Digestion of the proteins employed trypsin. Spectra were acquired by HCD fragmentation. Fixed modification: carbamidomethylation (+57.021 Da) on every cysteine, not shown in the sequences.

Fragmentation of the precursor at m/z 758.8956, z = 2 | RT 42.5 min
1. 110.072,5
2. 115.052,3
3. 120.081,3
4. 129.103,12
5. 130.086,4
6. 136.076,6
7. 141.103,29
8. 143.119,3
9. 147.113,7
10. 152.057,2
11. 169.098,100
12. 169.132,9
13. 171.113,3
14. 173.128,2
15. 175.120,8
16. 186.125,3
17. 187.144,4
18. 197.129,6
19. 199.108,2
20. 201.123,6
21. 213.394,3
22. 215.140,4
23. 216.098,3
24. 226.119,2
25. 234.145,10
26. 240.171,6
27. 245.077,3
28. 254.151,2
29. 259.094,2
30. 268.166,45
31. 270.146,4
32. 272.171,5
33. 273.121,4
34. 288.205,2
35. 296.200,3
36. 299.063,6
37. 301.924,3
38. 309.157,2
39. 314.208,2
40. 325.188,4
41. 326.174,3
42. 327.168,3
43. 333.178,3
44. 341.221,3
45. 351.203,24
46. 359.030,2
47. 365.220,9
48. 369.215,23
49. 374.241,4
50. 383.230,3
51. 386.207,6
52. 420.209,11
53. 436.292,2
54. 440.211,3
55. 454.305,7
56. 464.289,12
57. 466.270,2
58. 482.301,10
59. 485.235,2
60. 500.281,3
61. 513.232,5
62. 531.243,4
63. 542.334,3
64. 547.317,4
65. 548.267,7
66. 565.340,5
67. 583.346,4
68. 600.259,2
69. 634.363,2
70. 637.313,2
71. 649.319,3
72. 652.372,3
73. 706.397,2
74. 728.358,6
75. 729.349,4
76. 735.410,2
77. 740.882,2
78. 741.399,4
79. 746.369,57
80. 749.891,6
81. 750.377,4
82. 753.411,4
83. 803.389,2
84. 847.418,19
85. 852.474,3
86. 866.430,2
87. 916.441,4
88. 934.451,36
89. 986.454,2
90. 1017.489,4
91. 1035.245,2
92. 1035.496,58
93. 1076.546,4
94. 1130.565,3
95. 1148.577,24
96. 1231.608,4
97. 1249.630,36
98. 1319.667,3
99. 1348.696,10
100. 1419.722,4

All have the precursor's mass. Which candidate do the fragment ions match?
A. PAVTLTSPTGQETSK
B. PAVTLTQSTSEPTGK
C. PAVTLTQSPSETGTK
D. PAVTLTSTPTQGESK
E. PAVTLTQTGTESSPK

D, peptide PAVTLTSTPTQGESK.

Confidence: 99%
Peak labels: 169.098 = b2, 1035.496 = y10, 746.369 = y7, 268.166 = b3, 934.451 = y9, 1249.630 = y12, 141.103 = a2, 1148.577 = y11, 351.203 = b4-H2O, 369.215 = b4, 847.418 = y8, 464.289 = b5-H2O, 129.103 = y1-H2O, 420.209 = y4, 482.301 = b5, 234.145 = y2, 1348.696 = y13, 548.267 = y5, 454.305 = a5, 147.113 = y1, 197.129 = int. TL-H2O, 728.358 = y7-H2O, 749.891 = p-H2O++, 201.123 = int. VT, 240.171 = a3, 513.232 = int. PTQGE, 565.340 = b6-H2O, 750.377 = p-NH3++, 531.243 = y5-NH3, 1231.608 = y12-H2O, 215.140 = int. TL, 916.441 = y9-H2O, 583.346 = b6, 1017.489 = y10-H2O, 130.086 = y1-NH3, 1419.722 = y14, 753.411 = b8-H2O, 729.349 = y7-NH3, 187.144 = int. TL-CO, 327.168 = int. PTQ, 1130.565 = y11-H2O, 143.119 = int. AV-CO, 649.319 = y6, 341.221 = a4, 652.372 = b7-H2O, 171.113 = int. AV, 199.108 = int. TP, 314.208 = int. VTL, 600.259 = int. PTQGES, 309.157 = int. PTQ-H2O, 173.128 = int. VT-CO